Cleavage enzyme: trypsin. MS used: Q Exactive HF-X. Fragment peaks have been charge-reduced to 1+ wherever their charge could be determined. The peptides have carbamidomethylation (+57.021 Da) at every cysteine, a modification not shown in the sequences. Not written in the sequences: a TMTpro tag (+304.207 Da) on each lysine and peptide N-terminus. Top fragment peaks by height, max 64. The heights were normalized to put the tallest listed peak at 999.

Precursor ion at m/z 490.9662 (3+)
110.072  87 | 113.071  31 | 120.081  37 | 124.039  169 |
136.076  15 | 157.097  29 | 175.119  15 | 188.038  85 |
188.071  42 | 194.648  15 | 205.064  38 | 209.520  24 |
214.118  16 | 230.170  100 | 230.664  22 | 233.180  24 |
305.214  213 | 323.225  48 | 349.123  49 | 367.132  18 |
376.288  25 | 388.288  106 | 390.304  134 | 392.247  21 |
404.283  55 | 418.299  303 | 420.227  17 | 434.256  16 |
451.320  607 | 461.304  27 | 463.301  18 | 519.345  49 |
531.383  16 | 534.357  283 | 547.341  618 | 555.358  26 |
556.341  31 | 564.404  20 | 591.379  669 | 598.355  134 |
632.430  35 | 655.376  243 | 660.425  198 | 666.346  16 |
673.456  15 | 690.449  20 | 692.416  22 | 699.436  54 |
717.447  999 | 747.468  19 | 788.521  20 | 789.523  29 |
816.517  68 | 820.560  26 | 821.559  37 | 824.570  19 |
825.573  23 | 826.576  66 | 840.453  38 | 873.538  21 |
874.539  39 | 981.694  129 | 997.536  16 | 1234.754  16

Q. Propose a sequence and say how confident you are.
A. IELGVGM(ox)K
Posterior probability: 0.99

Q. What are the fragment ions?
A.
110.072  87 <?> | 113.071  31 <?> | 120.081  37 <?> | 124.039  169 <?> |
136.076  15 <?> | 157.097  29 <int GV> | 175.119  15 <?> | 188.038  85 <?> |
188.071  42 <?> | 194.648  15 <?> | 205.064  38 <int GM(ox)> | 209.520  24 <?> |
214.118  16 <int GVG> | 230.170  100 <?> | 230.664  22 <?> | 233.180  24 <?> |
305.214  213 <intact tag> | 323.225  48 <?> | 349.123  49 <?> | 367.132  18 <?> |
376.288  25 <?> | 388.288  106 <?> | 390.304  134 <a1> | 392.247  21 <?> |
404.283  55 <?> | 418.299  303 <b1> | 420.227  17 <?> | 434.256  16 <?> |
451.320  607 <y1> | 461.304  27 <?> | 463.301  18 <?> | 519.345  49 <a2> |
531.383  16 <?> | 534.357  283 <y2-64> | 547.341  618 <b2> | 555.358  26 <?> |
556.341  31 <?> | 564.404  20 <?> | 591.379  669 <y3-64> | 598.355  134 <y2> |
632.430  35 <a3> | 655.376  243 <y3> | 660.425  198 <b3> | 666.346  16 <?> |
673.456  15 <?> | 690.449  20 <y4-64> | 692.416  22 <?> | 699.436  54 <b4-18> |
717.447  999 <b4> | 747.468  19 <y5-64> | 788.521  20 <a5> | 789.523  29 <?> |
816.517  68 <b5> | 820.560  26 <?> | 821.559  37 <?> | 824.570  19 <?> |
825.573  23 <?> | 826.576  66 <?> | 840.453  38 <?> | 873.538  21 <b6> |
874.539  39 <?> | 981.694  129 <?> | 997.536  16 <?> | 1234.754  16 <?>

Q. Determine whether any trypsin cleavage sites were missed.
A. None were missed.

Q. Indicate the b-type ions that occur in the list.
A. b1, b2, b3, b4, b5 and b6.